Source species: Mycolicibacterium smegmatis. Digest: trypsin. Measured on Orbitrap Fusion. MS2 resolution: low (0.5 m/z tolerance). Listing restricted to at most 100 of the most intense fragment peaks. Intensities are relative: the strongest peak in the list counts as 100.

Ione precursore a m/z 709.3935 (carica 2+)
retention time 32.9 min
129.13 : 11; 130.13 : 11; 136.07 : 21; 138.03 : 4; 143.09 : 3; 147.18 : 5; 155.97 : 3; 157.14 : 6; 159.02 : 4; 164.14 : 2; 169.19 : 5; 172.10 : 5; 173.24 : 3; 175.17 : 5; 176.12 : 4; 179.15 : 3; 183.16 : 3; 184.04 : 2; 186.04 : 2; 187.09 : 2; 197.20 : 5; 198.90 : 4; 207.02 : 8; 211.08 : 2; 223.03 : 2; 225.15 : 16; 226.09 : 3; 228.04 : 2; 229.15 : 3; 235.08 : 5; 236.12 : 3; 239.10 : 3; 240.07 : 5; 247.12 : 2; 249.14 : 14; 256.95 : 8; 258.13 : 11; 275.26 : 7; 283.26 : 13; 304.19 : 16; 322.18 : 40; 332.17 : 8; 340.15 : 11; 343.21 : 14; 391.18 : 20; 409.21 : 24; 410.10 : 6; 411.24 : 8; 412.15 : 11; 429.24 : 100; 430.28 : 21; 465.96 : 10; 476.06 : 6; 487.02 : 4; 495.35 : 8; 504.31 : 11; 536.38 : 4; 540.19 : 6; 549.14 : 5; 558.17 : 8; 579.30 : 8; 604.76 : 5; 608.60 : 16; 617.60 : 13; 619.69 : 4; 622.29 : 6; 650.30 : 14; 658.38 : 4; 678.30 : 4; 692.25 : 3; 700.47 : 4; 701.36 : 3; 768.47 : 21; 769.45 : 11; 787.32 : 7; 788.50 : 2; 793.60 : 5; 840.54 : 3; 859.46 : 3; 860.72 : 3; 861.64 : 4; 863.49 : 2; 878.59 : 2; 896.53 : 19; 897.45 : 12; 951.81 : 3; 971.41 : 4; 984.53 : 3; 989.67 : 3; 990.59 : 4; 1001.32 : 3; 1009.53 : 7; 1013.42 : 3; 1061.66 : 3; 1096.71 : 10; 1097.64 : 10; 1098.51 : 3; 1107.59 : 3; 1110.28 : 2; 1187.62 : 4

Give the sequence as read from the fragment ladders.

The precursor at m/z 709.3935 with charge 2+ has a neutral mass of 1416.772 Da.

y ladder, read from the C-terminal end, beginning with water plus a proton (19.018):
y1 147.18: +128.16 = K/Q
y2 275.26: +128.08 = K/Q
y3 332.17: +56.91 = G
y4 429.24: +97.07 = P
y5 558.17: +128.93 = E
y7 768.47: +210.30 = a gap that fits L/I + P (order open)
y(n) 896.53: +128.06 = a gap that fits K/Q, or A + G (order open)
y(n) 1009.53: +113.00 = L/I
y(n) 1096.71: +87.18 = S
Gap from the last y ion to MH+: 321.07 = a stretch that the mass alone does not identify

With a proton (1.007) as the starting point, the b ladder from the N-terminus reads:
b(n) 322.18: +321.17 = a stretch that the mass alone does not identify
b(n) 409.21: +87.03 = S
b(n) 579.30: +170.09 = a gap that fits A + V, or G + L/I (order open)
b(n) 650.30: +71.00 = A
b(n) 989.67: +339.37 = a stretch that the mass alone does not identify

Across the two ladders, b 579.30 to the complement of y 896.53: 57.04 = G

These steps get as far as <321.17>SLGA<210.30>EPG(K/Q)(K/Q), leaving the gaps open. I and L are not distinguished.

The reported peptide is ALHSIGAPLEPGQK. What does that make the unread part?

Gap 321.17 -> ALH (321.180)
Gap 210.30 -> PL (210.137)
Calculated mass 1416.773 Da; observed 1416.772 Da.

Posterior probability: 0.99
Labelled peaks:
y1-18: 129.13
y1: 147.18
a2: 157.14
y2-17: 258.13
y2: 275.26
b3-18: 304.19
b3: 322.18
y3: 332.17
b4-18: 391.18
b4: 409.21
b4+i: 410.10
y4-18: 411.24
y4-17: 412.15
y4: 429.24
y4+i: 430.28
b5-18: 504.31
y5: 558.17
b6: 579.30
y12^2: 617.60
b7: 650.30
y7: 768.47
y7+i: 769.45
y9: 896.53
y9+i: 897.45
b10: 989.67
y10: 1009.53
y11: 1096.71